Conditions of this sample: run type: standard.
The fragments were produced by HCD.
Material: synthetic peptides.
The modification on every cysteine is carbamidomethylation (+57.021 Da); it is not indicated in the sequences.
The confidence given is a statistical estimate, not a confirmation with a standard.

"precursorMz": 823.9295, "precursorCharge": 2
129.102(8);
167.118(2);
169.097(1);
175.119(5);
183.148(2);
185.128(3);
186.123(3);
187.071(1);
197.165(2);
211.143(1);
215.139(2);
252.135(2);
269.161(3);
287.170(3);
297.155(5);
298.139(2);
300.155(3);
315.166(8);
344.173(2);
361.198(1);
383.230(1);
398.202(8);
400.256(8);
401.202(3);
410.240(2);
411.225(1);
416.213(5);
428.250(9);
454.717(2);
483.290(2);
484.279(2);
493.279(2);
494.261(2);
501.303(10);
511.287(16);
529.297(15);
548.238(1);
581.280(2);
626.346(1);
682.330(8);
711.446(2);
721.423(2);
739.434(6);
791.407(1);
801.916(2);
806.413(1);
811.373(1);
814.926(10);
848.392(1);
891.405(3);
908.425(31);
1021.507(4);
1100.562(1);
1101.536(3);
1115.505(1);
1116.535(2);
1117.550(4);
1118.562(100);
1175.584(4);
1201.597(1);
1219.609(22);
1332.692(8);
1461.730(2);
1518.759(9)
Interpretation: KGELTPLPETGYWR
Certainty: 99%
Runners-up: n/a
Modified residues: none | Molecular formula: C76H115N19O22 | Calculated monoisotopic mass: 1645.8464 Da | Precursor mass error: -1.2 ppm | Share of listed intensity explained: 84% | Observed mass: 1645.844 Da | Order not shown by the fragments: G11-Y12
Peak identities: [(169.097, "b(2)-NH3"), (175.119, "y(1)"), (183.148, "internal PL-CO"), (186.123, "b(2)"), (187.071, "internal GE"), (211.143, "internal PL"), (215.139, "internal LT"), (287.170, "a(3)"), (297.155, "b(3)-H2O"), (298.139, "b(3)-NH3"), (300.155, "internal GEL"), (315.166, "b(3)"), (344.173, "y(2)-NH3"), (361.198, "y(2)"), (400.256, "a(4)"), (401.202, "internal GELT"), (410.240, "b(4)-H2O"), (411.225, "b(4)-NH3"), (428.250, "b(4)"), (454.717, "y(7)²⁺"), (501.303, "a(5)"), (511.287, "b(5)-H2O"), (529.297, "b(5)"), (548.238, "internal PETGY"), (581.280, "y(4)"), (626.346, "b(6)"), (682.330, "y(5)"), (721.423, "b(7)-H2O"), (739.434, "b(7)"), (811.373, "y(6)"), (814.926, "parent-H2O²⁺"), (891.405, "y(7)-NH3"), (908.425, "y(7)"), (1021.507, "y(8)"), (1101.536, "y(9)-NH3"), (1118.562, "y(9)"), (1201.597, "y(10)-H2O"), (1219.609, "y(10)"), (1332.692, "y(11)"), (1461.730, "y(12)"), (1518.759, "y(13)")]